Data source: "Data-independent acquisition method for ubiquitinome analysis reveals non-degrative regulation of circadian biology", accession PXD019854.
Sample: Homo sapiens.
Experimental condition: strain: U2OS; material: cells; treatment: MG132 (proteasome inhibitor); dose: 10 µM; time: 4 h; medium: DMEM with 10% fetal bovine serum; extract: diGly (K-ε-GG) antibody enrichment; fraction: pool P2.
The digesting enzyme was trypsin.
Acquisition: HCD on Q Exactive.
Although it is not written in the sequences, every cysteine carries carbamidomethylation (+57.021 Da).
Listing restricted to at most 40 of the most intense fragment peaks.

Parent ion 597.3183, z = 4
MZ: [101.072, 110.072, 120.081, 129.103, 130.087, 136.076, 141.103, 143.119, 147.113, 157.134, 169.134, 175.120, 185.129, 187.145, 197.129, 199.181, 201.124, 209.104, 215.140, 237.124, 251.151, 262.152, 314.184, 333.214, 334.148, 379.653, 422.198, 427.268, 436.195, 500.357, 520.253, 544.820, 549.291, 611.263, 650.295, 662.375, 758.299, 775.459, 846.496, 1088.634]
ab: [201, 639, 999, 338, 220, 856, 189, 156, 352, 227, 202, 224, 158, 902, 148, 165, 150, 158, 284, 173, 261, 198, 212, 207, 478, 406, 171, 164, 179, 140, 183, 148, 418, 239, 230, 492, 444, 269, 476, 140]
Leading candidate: IHEACM(ox)LALGSVK(gg)AIITDSVK
Reliability: 0.99
Modified residues: oxidation on M6 and a diglycine remnant of ubiquitin on K13; Chemical formula: C102H176N28O33S2; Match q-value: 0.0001; Organism: Homo sapiens; Measured neutral mass: 2385.244 Da; Order not fixed by the main ion series: I1-H2, E3-C5, A8-V12, T17-D18, S19-V20
Labelled peaks:
| m/z | ion |
|---|---|
| 147.11 | y1 |
| 333.21 | y3 |
| 549.29 | y5 |
| 662.38 | y6 |
| 775.46 | y7 |
| 846.50 | y8 |
| 1088.63 | y9 |
| 544.82 | y9++ |
| 251.15 | b2 |
| 611.26 | b5 |
| 758.30 | b6 |
| 379.65 | b6++ |
| 436.20 | b7++ |
| 129.10 | y1-H2O |
| 130.09 | y1-NH3 |
| 157.13 | internal LA-CO |
| 185.13 | internal LA |
| 187.15 | internal IT-CO |
| 197.13 | internal IT-H2O |
| 215.14 | internal IT |
| 314.18 | internal K(gg)A |
| 427.27 | internal K(gg)AI |
| 110.07 | immonium H |